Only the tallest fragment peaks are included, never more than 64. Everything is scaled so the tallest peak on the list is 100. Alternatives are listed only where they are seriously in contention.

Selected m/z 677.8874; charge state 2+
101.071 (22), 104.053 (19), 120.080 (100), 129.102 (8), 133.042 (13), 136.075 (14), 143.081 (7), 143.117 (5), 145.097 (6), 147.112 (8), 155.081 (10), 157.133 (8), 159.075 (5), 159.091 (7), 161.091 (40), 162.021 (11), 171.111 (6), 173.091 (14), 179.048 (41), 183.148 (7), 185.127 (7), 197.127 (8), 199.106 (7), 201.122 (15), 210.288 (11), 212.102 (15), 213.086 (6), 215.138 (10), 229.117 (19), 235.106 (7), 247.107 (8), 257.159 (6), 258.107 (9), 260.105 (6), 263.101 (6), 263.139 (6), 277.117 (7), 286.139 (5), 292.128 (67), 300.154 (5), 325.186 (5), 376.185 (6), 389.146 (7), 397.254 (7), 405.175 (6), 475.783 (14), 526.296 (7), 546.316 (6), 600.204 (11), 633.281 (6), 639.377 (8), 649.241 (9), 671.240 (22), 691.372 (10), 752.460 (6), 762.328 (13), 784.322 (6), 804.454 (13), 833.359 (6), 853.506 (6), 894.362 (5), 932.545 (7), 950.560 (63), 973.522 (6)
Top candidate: SGFLPTIIEHLK
Confidence: very high, 99%
PTMs: none
Chemical formula: C64H103N15O17
Monoisotopic mass: 1353.7656 Da
Bond coverage: 8 of 11
Order not shown by the fragments: S1-F3, H10-L11
Fragment ions:
mz,ion
147.112,y1
397.254,y3
526.296,y4
639.377,y5
752.460,y6
853.506,y7
950.560,y8
475.783,y8^2+
292.128,b3
129.102,y1-H2O
932.545,y8-H2O
691.372,internal PTIIEH
120.080,F immonium

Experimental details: The origin of the sample is Actinia fragacea. The sample: extract: SDT buffer protein extract, trypsin digest. Cleaved with trypsin. The instrument was Q Exactive HF.